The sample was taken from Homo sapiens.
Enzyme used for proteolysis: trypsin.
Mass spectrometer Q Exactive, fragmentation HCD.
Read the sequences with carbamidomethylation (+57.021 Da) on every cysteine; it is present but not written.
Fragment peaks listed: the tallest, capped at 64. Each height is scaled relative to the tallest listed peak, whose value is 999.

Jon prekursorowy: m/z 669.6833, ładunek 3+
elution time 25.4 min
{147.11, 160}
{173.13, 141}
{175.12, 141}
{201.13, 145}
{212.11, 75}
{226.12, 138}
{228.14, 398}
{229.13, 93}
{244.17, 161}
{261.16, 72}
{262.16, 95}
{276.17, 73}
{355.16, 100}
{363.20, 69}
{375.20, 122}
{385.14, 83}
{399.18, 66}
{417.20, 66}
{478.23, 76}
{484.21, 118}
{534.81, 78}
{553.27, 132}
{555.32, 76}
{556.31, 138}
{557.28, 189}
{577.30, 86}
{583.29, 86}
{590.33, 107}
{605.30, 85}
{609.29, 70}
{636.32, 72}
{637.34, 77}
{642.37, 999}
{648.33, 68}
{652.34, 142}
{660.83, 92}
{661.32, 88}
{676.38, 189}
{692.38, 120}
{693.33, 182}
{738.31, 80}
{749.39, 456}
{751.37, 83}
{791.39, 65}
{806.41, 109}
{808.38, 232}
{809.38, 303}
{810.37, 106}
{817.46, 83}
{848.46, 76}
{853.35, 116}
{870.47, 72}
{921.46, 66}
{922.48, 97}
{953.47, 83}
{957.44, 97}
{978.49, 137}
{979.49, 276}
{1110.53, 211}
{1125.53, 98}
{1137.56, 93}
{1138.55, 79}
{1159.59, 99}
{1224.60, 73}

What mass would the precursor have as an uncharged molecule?
It is 2006.028 Da, since (m/z − 1.00728) × 3 gives that value.

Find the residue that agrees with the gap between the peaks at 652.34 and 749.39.
The observed gap, 97.05, agrees with the residue mass of proline (P), 97.05.

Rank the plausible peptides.
VKEGYVPQEEVPVYENK
Confidence: high

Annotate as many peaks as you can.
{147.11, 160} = y1
{173.13, 141} = n/a
{175.12, 141} = n/a
{201.13, 145} = n/a
{212.11, 75} = n/a
{226.12, 138} = n/a
{228.14, 398} = n/a
{229.13, 93} = n/a
{244.17, 161} = n/a
{261.16, 72} = y2
{262.16, 95} = n/a
{276.17, 73} = n/a
{355.16, 100} = n/a
{363.20, 69} = n/a
{375.20, 122} = y6(2+)
{385.14, 83} = n/a
{399.18, 66} = n/a
{417.20, 66} = n/a
{478.23, 76} = n/a
{484.21, 118} = n/a
{534.81, 78} = n/a
{553.27, 132} = y4
{555.32, 76} = n/a
{556.31, 138} = n/a
{557.28, 189} = n/a
{577.30, 86} = n/a
{583.29, 86} = n/a
{590.33, 107} = n/a
{605.30, 85} = n/a
{609.29, 70} = n/a
{636.32, 72} = n/a
{637.34, 77} = n/a
{642.37, 999} = n/a
{648.33, 68} = n/a
{652.34, 142} = y5
{660.83, 92} = n/a
{661.32, 88} = n/a
{676.38, 189} = b6
{692.38, 120} = n/a
{693.33, 182} = n/a
{738.31, 80} = n/a
{749.39, 456} = y6
{751.37, 83} = n/a
{791.39, 65} = n/a
{806.41, 109} = n/a
{808.38, 232} = n/a
{809.38, 303} = n/a
{810.37, 106} = n/a
{817.46, 83} = n/a
{848.46, 76} = y7
{853.35, 116} = n/a
{870.47, 72} = n/a
{921.46, 66} = n/a
{922.48, 97} = n/a
{953.47, 83} = n/a
{957.44, 97} = n/a
{978.49, 137} = n/a
{979.49, 276} = n/a
{1110.53, 211} = n/a
{1125.53, 98} = n/a
{1137.56, 93} = n/a
{1138.55, 79} = n/a
{1159.59, 99} = b10
{1224.60, 73} = n/a

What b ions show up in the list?
b6 and b10.

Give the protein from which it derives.
Partner of Y14 and mago (PYM1, Q9BRP8), residues 32 to 48.